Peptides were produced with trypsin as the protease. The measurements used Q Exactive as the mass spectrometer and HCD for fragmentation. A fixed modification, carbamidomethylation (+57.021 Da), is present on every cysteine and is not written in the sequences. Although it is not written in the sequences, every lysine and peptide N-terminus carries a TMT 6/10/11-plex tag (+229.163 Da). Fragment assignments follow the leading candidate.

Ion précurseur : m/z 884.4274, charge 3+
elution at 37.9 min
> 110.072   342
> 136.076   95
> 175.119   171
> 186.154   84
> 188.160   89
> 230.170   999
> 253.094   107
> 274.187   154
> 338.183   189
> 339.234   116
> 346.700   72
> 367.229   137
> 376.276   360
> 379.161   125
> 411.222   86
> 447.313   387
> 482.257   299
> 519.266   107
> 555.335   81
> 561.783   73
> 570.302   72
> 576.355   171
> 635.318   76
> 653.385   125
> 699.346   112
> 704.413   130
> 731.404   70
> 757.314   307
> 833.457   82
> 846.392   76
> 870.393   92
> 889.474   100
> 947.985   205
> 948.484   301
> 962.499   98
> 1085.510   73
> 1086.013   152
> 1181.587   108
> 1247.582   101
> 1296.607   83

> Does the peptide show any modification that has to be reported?
Yes. Reportable: deamidation on Q9.

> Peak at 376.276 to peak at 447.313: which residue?
The separation is 71.037, consistent with alanine (A) at residue mass 71.037.

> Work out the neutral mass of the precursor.
In daltons, 2650.260, from (m/z − 1.00728) × 3.

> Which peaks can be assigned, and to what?
y1 376.28, y2 447.31, y3 576.36, y4 704.41, y5 833.46, y6 962.50, y13 2+ 947.99, y15 2+ 1085.51, b1 367.23, b2 482.26, b4 757.31, b4 2+ 379.16, b5 870.39, b7-NH3 2+ 561.78, a1 339.23, Imm-H 110.07, Imm-Y 136.08, tag ion 230.17, y13 2+ isotope 948.48, y15 2+ isotope 1086.01

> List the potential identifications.
HDCDLLREQ[+0.9840]YEEEQEAK - fairly high, 90%

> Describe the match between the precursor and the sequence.
The error is +0.6 ppm, given a calculated m/z of 884.4268.

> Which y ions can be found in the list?
y1, y2, y3, y4, y5, y6, y13 and y15.